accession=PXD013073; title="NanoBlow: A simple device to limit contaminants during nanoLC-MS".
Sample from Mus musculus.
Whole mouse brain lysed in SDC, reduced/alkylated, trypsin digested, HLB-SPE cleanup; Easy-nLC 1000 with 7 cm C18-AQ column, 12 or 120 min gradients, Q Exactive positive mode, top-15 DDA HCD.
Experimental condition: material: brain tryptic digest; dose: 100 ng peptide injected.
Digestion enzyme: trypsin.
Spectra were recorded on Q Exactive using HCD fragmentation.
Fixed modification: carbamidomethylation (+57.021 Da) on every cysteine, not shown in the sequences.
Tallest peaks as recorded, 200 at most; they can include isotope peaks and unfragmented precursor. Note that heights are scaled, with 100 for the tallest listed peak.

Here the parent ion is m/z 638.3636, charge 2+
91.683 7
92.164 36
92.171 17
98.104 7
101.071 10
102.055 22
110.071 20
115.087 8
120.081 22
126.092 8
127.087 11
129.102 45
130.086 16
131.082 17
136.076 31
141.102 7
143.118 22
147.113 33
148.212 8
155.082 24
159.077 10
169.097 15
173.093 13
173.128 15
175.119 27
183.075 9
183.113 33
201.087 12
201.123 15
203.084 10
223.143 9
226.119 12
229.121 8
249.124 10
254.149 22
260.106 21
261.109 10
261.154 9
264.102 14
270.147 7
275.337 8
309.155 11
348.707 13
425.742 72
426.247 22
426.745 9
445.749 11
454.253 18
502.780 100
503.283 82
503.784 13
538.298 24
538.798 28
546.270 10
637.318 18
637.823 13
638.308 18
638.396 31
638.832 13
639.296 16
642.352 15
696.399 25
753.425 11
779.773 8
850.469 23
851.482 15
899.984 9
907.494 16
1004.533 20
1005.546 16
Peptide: VTAPGPGPPVAAGGK
ID confidence: 99%
Other candidates: none
Molecular formula: C57H94N16O17; Monoisotopic mass: 1274.6983 Da; Explained intensity: 58%; Bond coverage: 8 of 14; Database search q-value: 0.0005; Order not shown by the fragments: V1-T2, P8-A12
Fragment annotation:
502.780 → y12++
503.283 → y12++ iso1
425.742 → y10++
129.102 → y1-H2O
147.113 → y1
183.113 → b2-H2O
538.798 → y13++ iso1
696.399 → y8
155.082 → PG internal
538.298 → y13++
850.469 → y10
254.149 → b3-H2O
426.247 → y10++ iso1
1004.533 → y12
454.253 → y11++
1005.546 → y12 iso1
130.086 → y1-NH3
907.494 → y11
169.097 → AP internal
201.123 → b2
173.128 → a2
173.093 → TA internal
348.707 → y8++
503.784 → y12++ iso2
226.119 → APG internal
753.425 → y9
127.087 → PG-CO internal
309.155 → PGPG internal
261.154 → y3
426.745 → y10++ iso2
270.147 → TAP internal
141.102 → AP-CO internal